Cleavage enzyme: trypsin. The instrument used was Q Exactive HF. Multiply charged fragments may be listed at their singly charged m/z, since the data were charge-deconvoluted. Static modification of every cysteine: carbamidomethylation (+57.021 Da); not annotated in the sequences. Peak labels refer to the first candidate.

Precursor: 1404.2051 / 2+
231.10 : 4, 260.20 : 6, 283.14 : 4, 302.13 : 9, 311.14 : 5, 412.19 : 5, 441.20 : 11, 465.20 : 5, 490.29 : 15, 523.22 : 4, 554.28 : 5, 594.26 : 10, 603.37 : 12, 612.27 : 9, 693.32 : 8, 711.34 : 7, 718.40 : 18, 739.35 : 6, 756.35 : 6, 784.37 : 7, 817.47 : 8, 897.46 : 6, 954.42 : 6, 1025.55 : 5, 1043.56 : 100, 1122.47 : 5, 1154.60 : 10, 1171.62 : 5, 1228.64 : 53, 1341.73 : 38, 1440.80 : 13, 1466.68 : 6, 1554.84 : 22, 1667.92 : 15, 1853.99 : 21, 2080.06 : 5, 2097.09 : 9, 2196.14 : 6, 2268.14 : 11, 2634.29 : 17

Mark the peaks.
{"260.20": "y2", "490.29": "y4", "603.37": "y5", "718.40": "y6", "817.47": "y7", "1043.56": "y9", "1171.62": "y10", "1228.64": "y11", "1341.73": "y12", "1440.80": "y13", "1554.84": "y14", "1667.92": "y15", "1853.99": "y17", "2097.09": "y19", "2196.14": "y20", "311.14": "b2", "412.19": "b3", "612.27": "b5", "711.34": "b6", "954.42": "b8", "1466.68": "b13", "1025.55": "y9-H2O", "1154.60": "y10-NH3", "2080.06": "y19-NH3", "523.22": "b4-H2O", "594.26": "b5-H2O", "693.32": "b6-H2O", "1122.47": "b10-H2O", "283.14": "a2", "231.10": "TE internal", "302.13": "TEA internal", "441.20": "PEVD internal", "465.20": "YTEA internal", "554.28": "PEVDI internal"}

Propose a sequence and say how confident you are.
1. FYTEAVNEGELNVLGQPEVDITELK (confidence 0.99)